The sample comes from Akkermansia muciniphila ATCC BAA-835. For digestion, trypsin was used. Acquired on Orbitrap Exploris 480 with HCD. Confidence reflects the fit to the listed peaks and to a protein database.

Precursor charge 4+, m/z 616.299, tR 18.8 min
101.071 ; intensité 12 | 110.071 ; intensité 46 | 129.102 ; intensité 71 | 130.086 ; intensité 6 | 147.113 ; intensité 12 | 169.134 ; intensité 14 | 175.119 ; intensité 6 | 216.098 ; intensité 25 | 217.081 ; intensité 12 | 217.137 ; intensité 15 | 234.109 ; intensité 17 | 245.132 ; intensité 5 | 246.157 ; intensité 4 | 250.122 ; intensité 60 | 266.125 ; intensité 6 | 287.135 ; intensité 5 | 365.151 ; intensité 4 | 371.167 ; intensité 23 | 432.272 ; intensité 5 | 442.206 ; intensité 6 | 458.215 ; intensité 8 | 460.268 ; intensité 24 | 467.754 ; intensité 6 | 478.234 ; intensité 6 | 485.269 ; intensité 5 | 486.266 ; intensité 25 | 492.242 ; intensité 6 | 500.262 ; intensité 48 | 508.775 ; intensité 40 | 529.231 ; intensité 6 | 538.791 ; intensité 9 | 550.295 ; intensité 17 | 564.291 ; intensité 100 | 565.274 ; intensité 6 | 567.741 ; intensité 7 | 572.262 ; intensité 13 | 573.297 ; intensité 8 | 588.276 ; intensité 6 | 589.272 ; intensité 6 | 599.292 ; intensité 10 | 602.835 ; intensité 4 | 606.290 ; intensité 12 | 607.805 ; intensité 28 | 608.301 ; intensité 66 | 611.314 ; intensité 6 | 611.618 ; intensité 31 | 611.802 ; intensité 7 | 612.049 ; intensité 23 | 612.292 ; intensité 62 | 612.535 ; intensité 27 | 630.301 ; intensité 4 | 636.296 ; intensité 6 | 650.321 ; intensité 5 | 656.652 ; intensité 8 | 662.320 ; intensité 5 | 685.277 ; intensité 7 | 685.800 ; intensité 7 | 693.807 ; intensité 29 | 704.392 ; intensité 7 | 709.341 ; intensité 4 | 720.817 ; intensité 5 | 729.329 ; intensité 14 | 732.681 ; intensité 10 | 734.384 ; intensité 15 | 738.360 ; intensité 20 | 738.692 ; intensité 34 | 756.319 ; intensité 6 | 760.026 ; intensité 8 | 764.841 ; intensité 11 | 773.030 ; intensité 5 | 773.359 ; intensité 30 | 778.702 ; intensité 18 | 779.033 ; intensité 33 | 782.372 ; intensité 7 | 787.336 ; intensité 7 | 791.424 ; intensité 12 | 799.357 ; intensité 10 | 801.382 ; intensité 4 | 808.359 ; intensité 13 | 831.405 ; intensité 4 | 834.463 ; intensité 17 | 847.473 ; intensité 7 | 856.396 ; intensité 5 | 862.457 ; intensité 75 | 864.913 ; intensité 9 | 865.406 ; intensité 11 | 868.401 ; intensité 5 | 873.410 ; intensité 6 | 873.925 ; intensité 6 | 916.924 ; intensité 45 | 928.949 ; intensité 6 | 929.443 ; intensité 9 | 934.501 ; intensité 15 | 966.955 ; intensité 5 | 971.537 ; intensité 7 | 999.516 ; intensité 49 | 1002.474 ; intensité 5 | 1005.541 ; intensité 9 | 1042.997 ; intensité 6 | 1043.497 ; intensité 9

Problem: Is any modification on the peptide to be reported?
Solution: Nope.

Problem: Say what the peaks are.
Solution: 147.113 -> y1 +K, 250.122 -> y2 +C, 365.151 -> y3 +D, 478.234 -> y4 +L, 606.290 -> y5 +Q, 734.384 -> y6 +K, 847.473 -> y7 +L, 934.501 -> y8 +S, 467.754 -> y8(2+), 1005.541 -> y9 +A, 538.791 -> y10(2+) +A, 611.314 -> y16(3+), 778.702 -> y22(3+), 458.215 -> b9(2+), 572.262 -> b11(2+) +PM, 636.296 -> b12(2+) +Q, 693.807 -> b13(2+) +D, 729.329 -> b14(2+) +A, 764.841 -> b15(2+) +A, 808.359 -> b16(2+) +S, 864.913 -> b17(2+) +L, 928.949 -> b18(2+) +K, 662.320 -> b19(3+) +Q, 738.360 -> b21(3+) +LD, 129.102 -> y1-H2O, 130.086 -> y1-NH3, 588.276 -> y5-H2O, 589.272 -> y5-NH3, 720.817 -> b14-NH3(2+), 756.319 -> b15-NH3(2+), 799.357 -> b16-H2O(2+), 856.396 -> b17-NH3(2+), 611.802 -> prec-H2O(4+), 612.049 -> prec-NH3(4+), 485.269 -> KQLD internal, 101.071 -> immonium Q, 738.692 -> b21(3+) iso1, 779.033 -> y22(3+) iso1, 929.443 -> b18(2+) iso1

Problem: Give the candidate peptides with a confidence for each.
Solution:
1. KGGGSEDRQPMQDAASLKQLDCK: 99%
Probably co-isolated: GRFVPFSAHQS (2+), giving 234.109 -> y2, 371.167 -> y3, 442.206 -> y4, 460.268 -> b4, 704.392 -> b6, 773.359 -> y7, 791.424 -> b7, 862.457 -> b8, 999.516 -> b9